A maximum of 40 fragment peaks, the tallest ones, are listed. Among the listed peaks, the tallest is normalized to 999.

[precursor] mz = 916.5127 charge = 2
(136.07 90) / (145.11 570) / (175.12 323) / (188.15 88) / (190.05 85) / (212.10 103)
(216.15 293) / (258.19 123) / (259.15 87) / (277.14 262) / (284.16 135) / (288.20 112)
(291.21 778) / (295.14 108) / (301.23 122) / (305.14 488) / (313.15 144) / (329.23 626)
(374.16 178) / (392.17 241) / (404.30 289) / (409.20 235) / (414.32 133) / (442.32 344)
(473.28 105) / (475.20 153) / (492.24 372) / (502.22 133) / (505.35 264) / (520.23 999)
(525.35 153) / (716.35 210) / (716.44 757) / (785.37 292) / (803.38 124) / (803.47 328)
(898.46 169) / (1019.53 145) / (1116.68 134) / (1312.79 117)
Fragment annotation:
cleaved tag: 145.11
int(PN): 212.10
a1: 277.14
int(PVS): 284.16
y1: 291.21
int(SQP-H2O): 295.14
b1: 305.14
int(SQP): 313.15
b2-H2O: 374.16
b2: 392.17
y2: 404.30
a3: 492.24
b3-H2O: 502.22
y3: 505.35
b3: 520.23
b5: 716.35
y5: 716.44
b6-H2O: 785.37
b6: 803.38
y6: 803.47
b7-H2O: 898.46
y9: 1116.68
y11: 1312.79
What it could be:
1) [iTRAQ4plex]-C[Carbamidomethyl]SQPVSILSPNTLK[iTRAQ4plex]: near certain
PTMs: an iTRAQ 4-plex tag on the N-terminus, carbamidomethylation on C1 and an iTRAQ 4-plex tag on K14; Elemental formula: C74[13C]6H138N20[15N]2O24S; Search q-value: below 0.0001; Protein: Acrosin-binding protein (Acrbp, Q3V140); Precursor neutral mass: 1831.011 Da

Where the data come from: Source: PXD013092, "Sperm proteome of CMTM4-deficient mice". The sample comes from Mus musculus. The sample: material: sperm; itraq mix: Cmtm4 knockout and wild type. Enzyme used for proteolysis: trypsin. The instrument was Q Exactive.